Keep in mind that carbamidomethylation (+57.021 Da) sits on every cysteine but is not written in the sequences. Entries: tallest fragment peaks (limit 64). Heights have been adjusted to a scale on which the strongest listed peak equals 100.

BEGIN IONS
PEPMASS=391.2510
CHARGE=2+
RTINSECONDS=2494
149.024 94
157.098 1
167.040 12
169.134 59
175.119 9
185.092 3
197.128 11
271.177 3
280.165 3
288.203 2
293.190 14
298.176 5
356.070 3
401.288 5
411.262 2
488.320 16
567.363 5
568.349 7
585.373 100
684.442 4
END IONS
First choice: PVPSLLR, 99%
Calculated mass: 780.4858 Da
Mass error: +2.1 ppm
Share of listed intensity explained: 69%
Bonds covered: 6 of 6
Source protein: Aminopeptidase N (pepN, Q57EC3)
Taxon: Brucella abortus
Neutral mass: 780.487 Da
Residues whose order the peaks leave open: none
Annotated peaks:
- 585.37: y5
- 169.13: a2
- 488.32: y4
- 293.19: y5^2
- 197.13: b2
- 175.12: y1
- 568.35: y5-NH3
- 298.18: int(PSL)
- 567.36: y5-H2O
- 401.29: y3
- 684.44: y6
- 185.09: int(PS)
- 280.17: int(PSL-H2O)
- 271.18: y2-NH3
- 411.26: int(PSLL)
- 288.20: y2
- 157.10: int(PS-CO)

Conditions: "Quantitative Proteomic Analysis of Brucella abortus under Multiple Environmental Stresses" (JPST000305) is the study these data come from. Taxonomy: Brucella abortus. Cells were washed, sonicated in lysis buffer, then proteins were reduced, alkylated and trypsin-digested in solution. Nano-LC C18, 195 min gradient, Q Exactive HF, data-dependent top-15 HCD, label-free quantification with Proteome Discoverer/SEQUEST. Conditions of this sample: strain: 104-M; material: cells. Peptides were generated by digestion with trypsin.